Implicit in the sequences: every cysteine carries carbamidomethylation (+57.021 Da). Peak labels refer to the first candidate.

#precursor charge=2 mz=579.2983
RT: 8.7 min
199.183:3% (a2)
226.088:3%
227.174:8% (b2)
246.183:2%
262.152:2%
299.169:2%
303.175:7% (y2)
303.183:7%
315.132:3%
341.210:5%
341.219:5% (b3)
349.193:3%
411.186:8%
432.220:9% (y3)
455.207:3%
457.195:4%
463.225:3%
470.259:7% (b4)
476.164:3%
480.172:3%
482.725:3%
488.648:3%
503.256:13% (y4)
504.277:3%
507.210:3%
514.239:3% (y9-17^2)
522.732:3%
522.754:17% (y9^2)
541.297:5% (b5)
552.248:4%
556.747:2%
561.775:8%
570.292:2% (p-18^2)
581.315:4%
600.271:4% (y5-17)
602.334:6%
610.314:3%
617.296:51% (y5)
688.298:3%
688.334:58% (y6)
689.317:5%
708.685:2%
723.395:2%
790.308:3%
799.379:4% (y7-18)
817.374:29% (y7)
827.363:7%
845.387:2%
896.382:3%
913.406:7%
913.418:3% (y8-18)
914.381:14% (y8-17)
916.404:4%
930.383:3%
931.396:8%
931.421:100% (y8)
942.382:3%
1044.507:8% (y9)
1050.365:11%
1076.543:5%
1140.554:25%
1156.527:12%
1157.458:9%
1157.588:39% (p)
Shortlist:
1) ILNEANAEQR: very strong
Error: -1.4 ppm; Explained intensity: 65%; Bonds covered: 8 of 9; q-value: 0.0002; Source protein: Chaperone protein ClpB (clpB, B2UQD4); Location: 728-737

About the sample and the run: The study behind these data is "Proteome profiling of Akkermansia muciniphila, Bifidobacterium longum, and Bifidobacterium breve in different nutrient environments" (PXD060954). Biological source: Akkermansia muciniphila ATCC BAA-835. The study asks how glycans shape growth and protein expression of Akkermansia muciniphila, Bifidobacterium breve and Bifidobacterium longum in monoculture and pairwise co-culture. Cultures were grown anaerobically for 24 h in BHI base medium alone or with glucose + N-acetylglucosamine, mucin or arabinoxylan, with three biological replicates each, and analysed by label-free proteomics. Sample conditions: strain: ATCC BAA-835; treatment: monoculture; medium: BHI base medium; material: cell pellet; time: 24 h. The peptides result from digestion with trypsin. The instrument was timsTOF Pro.